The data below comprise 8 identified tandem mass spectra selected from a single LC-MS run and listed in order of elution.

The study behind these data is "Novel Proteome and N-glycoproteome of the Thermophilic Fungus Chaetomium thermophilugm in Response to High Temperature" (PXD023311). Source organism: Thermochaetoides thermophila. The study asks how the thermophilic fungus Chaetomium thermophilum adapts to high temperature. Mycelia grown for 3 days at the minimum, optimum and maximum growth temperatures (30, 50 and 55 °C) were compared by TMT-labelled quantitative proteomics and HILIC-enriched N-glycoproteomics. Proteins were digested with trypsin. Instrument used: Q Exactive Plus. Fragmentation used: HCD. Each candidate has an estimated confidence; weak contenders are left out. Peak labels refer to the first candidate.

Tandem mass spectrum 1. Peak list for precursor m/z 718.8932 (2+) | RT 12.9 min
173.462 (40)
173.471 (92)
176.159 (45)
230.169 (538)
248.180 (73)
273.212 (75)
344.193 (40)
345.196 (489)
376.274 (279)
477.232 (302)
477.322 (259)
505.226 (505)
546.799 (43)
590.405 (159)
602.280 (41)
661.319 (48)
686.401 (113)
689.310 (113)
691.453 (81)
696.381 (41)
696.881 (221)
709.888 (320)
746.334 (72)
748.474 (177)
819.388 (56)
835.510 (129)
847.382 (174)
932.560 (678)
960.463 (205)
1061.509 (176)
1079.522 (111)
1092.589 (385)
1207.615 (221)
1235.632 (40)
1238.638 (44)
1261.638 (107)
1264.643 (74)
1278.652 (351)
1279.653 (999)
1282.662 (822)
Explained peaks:
| m/z | ion |
|---|---|
| 230.169 | intact tag |
| 345.196 | b1 |
| 376.274 | y1 |
| 477.232 | a2 |
| 477.322 | y2 |
| 505.226 | b2 |
| 546.799 | y8^2 |
| 590.405 | y3 |
| 602.280 | b3 |
| 661.319 | a4 |
| 689.310 | b4 |
| 691.453 | y4 |
| 709.888 | prec-H2O^2 |
| 746.334 | b5 |
| 748.474 | y5 |
| 819.388 | a6 |
| 835.510 | y6 |
| 847.382 | b6 |
| 932.560 | y7 |
| 960.463 | b7 |
| 1061.509 | b8 |
| 1092.589 | y8 |
Peptide matches:
1. [+229.1629]-DC[+57.0215]PSGTLTK[+229.1629]: secure
Monoisotopic mass: 1435.7747 Da | Error: -2.0 ppm | From protein: Calcium-binding protein NCS-1 (CTHT_0030160, G0S3P8) | Location: 39-47

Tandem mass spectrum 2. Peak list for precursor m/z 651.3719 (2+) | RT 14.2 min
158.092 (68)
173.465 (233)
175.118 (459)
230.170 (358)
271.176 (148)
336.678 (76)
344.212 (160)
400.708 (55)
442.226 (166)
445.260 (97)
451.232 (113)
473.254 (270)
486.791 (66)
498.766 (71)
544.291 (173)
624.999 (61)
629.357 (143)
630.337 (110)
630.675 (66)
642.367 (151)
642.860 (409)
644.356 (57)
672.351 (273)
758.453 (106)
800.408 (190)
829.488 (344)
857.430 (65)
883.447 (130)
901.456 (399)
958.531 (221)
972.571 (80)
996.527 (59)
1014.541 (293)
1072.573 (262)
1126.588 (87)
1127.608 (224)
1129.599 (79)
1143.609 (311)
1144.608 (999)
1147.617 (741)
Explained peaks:
| m/z | ion |
|---|---|
| 158.092 | y1-NH3 |
| 175.118 | y1 |
| 230.170 | intact tag |
| 271.176 | y2-NH3 |
| 344.212 | b1 |
| 445.260 | a2 |
| 473.254 | b2 |
| 544.291 | b3 |
| 642.367 | prec-H2O^2 |
| 642.860 | prec-NH3^2 |
| 644.356 | a4 |
| 672.351 | b4 |
| 758.453 | y6 |
| 800.408 | b5 |
| 829.488 | y7 |
| 883.447 | b6-H2O |
| 901.456 | b6 |
| 958.531 | y8 |
| 996.527 | b7-H2O |
| 1014.541 | b7 |
Peptide matches:
1. [+229.1629]-NEAQQTLLR: secure
Monoisotopic mass: 1300.7302 Da | Error: -0.7 ppm | From protein: DUF2433 domain-containing protein (CTHT_0043510, G0S8V0) | Location: 425-433

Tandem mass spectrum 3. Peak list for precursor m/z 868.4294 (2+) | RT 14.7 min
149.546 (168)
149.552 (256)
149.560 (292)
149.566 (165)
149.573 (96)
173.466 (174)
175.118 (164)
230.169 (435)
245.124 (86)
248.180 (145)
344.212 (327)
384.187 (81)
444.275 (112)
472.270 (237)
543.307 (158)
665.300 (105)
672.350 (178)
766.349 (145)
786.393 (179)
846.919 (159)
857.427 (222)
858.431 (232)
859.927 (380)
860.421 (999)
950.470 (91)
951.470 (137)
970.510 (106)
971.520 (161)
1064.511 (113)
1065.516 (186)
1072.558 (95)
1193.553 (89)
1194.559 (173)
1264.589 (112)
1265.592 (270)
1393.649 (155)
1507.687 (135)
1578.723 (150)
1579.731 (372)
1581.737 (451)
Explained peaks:
| m/z | ion |
|---|---|
| 175.118 | y1 |
| 230.169 | intact tag |
| 245.124 | y2-NH3 |
| 344.212 | b1 |
| 444.275 | a2 |
| 472.270 | b2 |
| 543.307 | b3 |
| 665.300 | y7 |
| 672.350 | b4 |
| 766.349 | y8 |
| 786.393 | b5 |
| 857.427 | b6 |
| 858.431 | b6 iso1 |
| 950.470 | y10 |
| 970.510 | b7 |
| 1064.511 | y11 |
| 1193.553 | y12 |
| 1264.589 | y13 |
Peptide matches:
1. [+229.1629]-NQAENALTGSAGMSR: secure
Monoisotopic mass: 1734.8522 Da | Error: -4.6 ppm | From protein: Methyltransferase type 11 domain-containing protein (CTHT_0008400, G0S016) | Location: 245-259

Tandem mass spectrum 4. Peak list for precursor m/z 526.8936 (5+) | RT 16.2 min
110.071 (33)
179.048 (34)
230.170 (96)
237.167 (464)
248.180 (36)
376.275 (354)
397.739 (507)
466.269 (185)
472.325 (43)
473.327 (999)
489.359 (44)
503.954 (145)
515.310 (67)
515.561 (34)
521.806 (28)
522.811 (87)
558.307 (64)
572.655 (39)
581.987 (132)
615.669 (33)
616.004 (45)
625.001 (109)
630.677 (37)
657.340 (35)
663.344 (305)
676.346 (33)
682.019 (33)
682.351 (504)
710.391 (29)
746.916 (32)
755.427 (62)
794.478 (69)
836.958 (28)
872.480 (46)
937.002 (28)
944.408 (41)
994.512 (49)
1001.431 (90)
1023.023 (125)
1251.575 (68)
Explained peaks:
| m/z | ion |
|---|---|
| 110.071 | imm H |
| 230.170 | intact tag |
| 237.167 | y2^2 |
| 376.275 | y1 |
| 397.739 | b5^2 |
| 466.269 | b6^2 |
| 473.327 | y2 |
| 503.954 | b11^3 |
| 522.811 | b7^2 |
| 558.307 | b12^3 |
| 581.987 | b13^3 |
| 625.001 | b14^3 |
| 663.344 | b15^3 |
| 682.351 | b16^3 |
| 746.916 | b11-NH3^2 |
| 755.427 | b11^2 |
| 794.478 | b5 |
| 836.958 | b12^2 |
| 872.480 | b13^2 |
| 937.002 | b14^2 |
| 994.512 | b15^2 |
| 1023.023 | b16^2 |
Peptide matches:
1. [+229.1629]-RPVPDHIPRPDYAEDGIPK[+229.1629]: secure
Monoisotopic mass: 2629.4382 Da | Error: -2.5 ppm | From protein: Methionine aminopeptidase (CTHT_0017810, G0S2M9) | Location: 50-68

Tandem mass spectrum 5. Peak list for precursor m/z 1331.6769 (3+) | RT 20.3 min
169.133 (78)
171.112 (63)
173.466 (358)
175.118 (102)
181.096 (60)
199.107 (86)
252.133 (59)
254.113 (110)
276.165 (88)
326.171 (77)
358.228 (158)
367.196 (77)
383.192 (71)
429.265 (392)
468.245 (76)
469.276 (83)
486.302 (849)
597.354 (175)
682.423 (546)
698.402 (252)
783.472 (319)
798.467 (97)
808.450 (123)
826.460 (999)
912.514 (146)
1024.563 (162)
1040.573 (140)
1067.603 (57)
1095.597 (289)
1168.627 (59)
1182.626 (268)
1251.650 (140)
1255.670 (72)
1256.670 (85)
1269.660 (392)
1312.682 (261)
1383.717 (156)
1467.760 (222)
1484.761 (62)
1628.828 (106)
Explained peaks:
| m/z | ion |
|---|---|
| 171.112 | PT-CO internal |
| 175.118 | y1 |
| 181.096 | PT-H2O internal |
| 199.107 | PT internal |
| 276.165 | y2 |
| 326.171 | PVE internal |
| 358.228 | b1 |
| 383.192 | SPTP internal |
| 429.265 | b2 |
| 469.276 | y4-NH3 |
| 486.302 | y4 |
| 597.354 | b4 |
| 682.423 | y6 |
| 698.402 | b5 |
| 783.472 | y7 |
| 798.467 | a6 |
| 808.450 | b6-H2O |
| 826.460 | b6 |
| 912.514 | y8 |
| 1024.563 | b8 |
| 1040.573 | y9 |
| 1067.603 | a9 |
| 1095.597 | b9 |
| 1168.627 | y10 |
| 1182.626 | b10 |
| 1251.650 | b11-H2O |
| 1255.670 | y11 |
| 1256.670 | y11 iso1 |
| 1269.660 | b11 |
| 1312.682 | y12 |
| 1383.717 | y13 |
| 1467.760 | b13 |
| 1484.761 | y14 |
| 1628.828 | y16 |
Peptide matches:
1. [+229.1629]-QAPATQPTASSPTPSSITSPVEGSTAGSQQETPVPLTR: secure
Monoisotopic mass: 3992.0177 Da | Error: -2.2 ppm | From protein: Dihydrolipoamide acetyltransferase component of pyruvate dehydrogenase complex (CTHT_0009610, G0S0D3) | Location: 236-273

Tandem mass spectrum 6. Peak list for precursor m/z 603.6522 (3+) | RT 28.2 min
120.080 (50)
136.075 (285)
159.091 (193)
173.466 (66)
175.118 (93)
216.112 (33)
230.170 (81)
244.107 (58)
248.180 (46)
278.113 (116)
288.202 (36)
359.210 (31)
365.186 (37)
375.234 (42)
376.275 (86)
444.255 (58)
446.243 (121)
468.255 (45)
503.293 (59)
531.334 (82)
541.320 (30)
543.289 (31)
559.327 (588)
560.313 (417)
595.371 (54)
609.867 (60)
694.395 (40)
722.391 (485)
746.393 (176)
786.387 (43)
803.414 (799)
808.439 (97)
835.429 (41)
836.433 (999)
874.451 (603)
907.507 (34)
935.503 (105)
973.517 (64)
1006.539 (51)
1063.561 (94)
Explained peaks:
| m/z | ion |
|---|---|
| 136.075 | imm Y |
| 159.091 | imm W |
| 175.118 | y1 |
| 216.112 | GW-CO internal |
| 230.170 | intact tag |
| 244.107 | GW internal |
| 278.113 | YN internal |
| 288.202 | y2 |
| 359.210 | b1 |
| 365.186 | y6-NH3^2 |
| 375.234 | y3 |
| 446.243 | b2 |
| 503.293 | y4 |
| 531.334 | a3 |
| 541.320 | b3-H2O |
| 543.289 | y5-NH3 |
| 559.327 | b3 |
| 560.313 | y5 |
| 694.395 | a4 |
| 722.391 | b4 |
| 746.393 | y6 |
| 786.387 | y7-NH3 |
| 803.414 | y7 |
| 808.439 | a5 |
| 836.433 | b5 |
| 874.451 | y8 |
| 907.507 | a6 |
| 935.503 | b6 |
| 973.517 | y9 |
| 1006.539 | b7 |
| 1063.561 | b8 |
Peptide matches:
1. [+229.1629]-ESIYNVAGWGQSLR: secure
Monoisotopic mass: 1807.9420 Da | Error: -4.0 ppm | From protein: Nucleoporin NUP120 (NUP120, G0S0E7) | Location: 224-237

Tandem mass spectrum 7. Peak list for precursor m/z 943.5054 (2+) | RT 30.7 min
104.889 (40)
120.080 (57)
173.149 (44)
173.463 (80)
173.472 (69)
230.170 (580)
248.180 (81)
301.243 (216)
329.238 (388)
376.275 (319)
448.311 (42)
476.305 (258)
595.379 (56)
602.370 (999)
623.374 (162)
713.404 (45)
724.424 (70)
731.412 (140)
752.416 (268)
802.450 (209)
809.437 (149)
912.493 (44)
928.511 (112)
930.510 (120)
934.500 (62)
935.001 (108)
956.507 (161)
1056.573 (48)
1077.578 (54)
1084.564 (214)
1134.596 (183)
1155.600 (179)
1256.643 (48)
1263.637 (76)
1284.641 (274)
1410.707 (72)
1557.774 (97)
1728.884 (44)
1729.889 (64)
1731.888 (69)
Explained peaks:
| m/z | ion |
|---|---|
| 120.080 | imm F |
| 230.170 | intact tag |
| 301.243 | a1 |
| 329.238 | b1 |
| 376.275 | y1 |
| 448.311 | a2 |
| 476.305 | b2 |
| 595.379 | a3 |
| 602.370 | y3 |
| 623.374 | b3 |
| 713.404 | y4-H2O |
| 724.424 | a4 |
| 731.412 | y4 |
| 752.416 | b4 |
| 802.450 | y5 |
| 809.437 | b5 |
| 912.493 | y6-H2O |
| 928.511 | a6 |
| 930.510 | y6 |
| 934.500 | prec-H2O^2 |
| 935.001 | prec-NH3^2 |
| 956.507 | b6 |
| 1056.573 | a7 |
| 1077.578 | y7 |
| 1084.564 | b7 |
| 1134.596 | y8 |
| 1155.600 | b8 |
| 1256.643 | a9 |
| 1263.637 | y9 |
| 1284.641 | b9 |
| 1410.707 | y10 |
| 1557.774 | y11 |
Peptide matches:
1. [+229.1629]-VFFEGFQAEPEK[+229.1629]: secure
Monoisotopic mass: 1885.0027 Da | Error: -3.4 ppm | From protein: Putative tRNA-binding protein (CTHT_0035530, G0S6Y9) | Location: 333-344

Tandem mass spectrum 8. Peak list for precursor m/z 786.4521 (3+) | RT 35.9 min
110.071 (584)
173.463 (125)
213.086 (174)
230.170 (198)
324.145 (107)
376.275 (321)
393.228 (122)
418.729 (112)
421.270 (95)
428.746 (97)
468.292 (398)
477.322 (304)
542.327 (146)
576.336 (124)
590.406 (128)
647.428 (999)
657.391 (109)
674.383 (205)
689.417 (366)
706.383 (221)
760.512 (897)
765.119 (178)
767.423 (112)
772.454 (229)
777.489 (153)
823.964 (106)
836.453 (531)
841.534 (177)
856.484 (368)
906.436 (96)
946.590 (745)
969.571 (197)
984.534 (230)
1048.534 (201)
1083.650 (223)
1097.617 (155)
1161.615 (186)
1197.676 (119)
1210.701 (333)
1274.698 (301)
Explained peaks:
| m/z | ion |
|---|---|
| 110.071 | imm H |
| 213.086 | PD internal |
| 230.170 | intact tag |
| 324.145 | HW internal |
| 376.275 | y1 |
| 477.322 | y2 |
| 542.327 | y7^2 |
| 576.336 | b3 |
| 590.406 | y3 |
| 647.428 | y4 |
| 689.417 | b4 |
| 706.383 | b10^2 |
| 760.512 | y5 |
| 765.119 | prec-CH4SO^3 |
| 772.454 | b5-CH4SO |
| 836.453 | b5 |
| 946.590 | y6 |
| 984.534 | b7-CH4SO |
| 1048.534 | b7 |
| 1083.650 | y7 |
| 1097.617 | b8-CH4SO |
| 1161.615 | b8 |
| 1210.701 | b9-CH4SO |
| 1274.698 | b9 |
Peptide matches:
1. [+229.1629]-FQALM[+15.9949]PDILHWLGITK[+229.1629]: secure
Monoisotopic mass: 2356.3383 Da | Error: -1.6 ppm | From protein: Uncharacterized protein (CTHT_0028760, G0S7T6) | Location: 414-429